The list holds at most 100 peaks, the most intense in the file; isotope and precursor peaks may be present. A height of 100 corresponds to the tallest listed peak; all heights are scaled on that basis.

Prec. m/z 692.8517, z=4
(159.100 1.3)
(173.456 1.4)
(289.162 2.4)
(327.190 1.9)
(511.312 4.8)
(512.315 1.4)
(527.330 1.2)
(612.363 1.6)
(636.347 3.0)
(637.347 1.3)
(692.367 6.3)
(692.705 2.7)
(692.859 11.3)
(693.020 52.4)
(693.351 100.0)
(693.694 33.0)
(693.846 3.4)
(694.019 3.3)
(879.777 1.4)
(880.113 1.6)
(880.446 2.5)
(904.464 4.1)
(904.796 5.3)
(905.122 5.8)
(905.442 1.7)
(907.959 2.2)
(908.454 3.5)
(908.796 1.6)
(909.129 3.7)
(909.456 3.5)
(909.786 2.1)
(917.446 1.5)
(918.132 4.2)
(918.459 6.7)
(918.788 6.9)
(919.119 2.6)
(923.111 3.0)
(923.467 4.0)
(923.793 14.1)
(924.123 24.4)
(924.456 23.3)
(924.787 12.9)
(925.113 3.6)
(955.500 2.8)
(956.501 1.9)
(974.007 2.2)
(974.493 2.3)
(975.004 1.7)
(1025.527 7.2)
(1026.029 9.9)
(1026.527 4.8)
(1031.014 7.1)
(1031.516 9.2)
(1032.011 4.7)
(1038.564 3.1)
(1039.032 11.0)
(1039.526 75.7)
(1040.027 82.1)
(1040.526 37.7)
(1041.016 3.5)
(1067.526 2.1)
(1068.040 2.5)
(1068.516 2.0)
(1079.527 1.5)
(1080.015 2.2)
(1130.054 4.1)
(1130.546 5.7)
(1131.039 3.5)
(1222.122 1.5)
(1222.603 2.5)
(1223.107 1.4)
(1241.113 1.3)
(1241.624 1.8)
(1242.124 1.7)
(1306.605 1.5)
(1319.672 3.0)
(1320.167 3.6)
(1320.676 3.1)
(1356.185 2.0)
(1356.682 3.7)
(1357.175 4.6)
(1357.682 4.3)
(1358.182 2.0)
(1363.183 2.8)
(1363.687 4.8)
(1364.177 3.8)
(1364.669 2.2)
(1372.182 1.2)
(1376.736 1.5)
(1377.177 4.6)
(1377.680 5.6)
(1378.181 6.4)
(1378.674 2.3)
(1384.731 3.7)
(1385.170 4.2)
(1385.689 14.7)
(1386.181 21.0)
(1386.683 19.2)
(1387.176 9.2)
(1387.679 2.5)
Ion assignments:
527.330	y5
159.100	z1 +R
327.190	z3 +AP
511.312	z5 +IA
612.363	z6 +T
1067.526	z20 2+
1241.113	z23 2+ +YAL
879.777	z24 3+ +R
289.162	c2 +DR
636.347	c5 +YAL
955.500	c8 +TFA
1079.527	c19 2+
1130.054	c20 2+ +T
1222.122	c22 2+ +IA
923.467	precursor 3+
512.315	z5 iso1
637.347	c5 iso1
880.113	z24 3+ iso1
880.446	z24 3+ iso2
956.501	c8 iso1
1241.624	z23 2+ iso1
1242.124	z23 2+ iso2
Peptide matches:
* DRYALTFAEAQEAC(+57.02)RLSSATIAAPR (0.90)
Modifications: carbamidomethylation on C14 | Elemental formula: C118H190N36O39S | Calculated monoisotopic mass: 2767.3712 Da | Error: +2.4 ppm | Explained intensity: 6% | Cleavages seen: 8 of 24 | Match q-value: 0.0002 | From protein: Neurocan core protein (Ncan, P55066) | Organism: Mus musculus | Stretches of unproven order: Y3-L5, T6-A8, E9-A19, I21-A22, A23-P24

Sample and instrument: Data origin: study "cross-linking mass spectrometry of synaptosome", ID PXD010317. The biological material was derived from Mus musculus. Sample details: run type: fraction series; strain: C57BL/6; material: hippocampus; extract: synaptosome fraction; treatment: DSSO cross-linking; fraction: SCX fraction 18. Digested with trypsin. Instrument: LTQ Orbitrap Elite (fragmentation by ETD).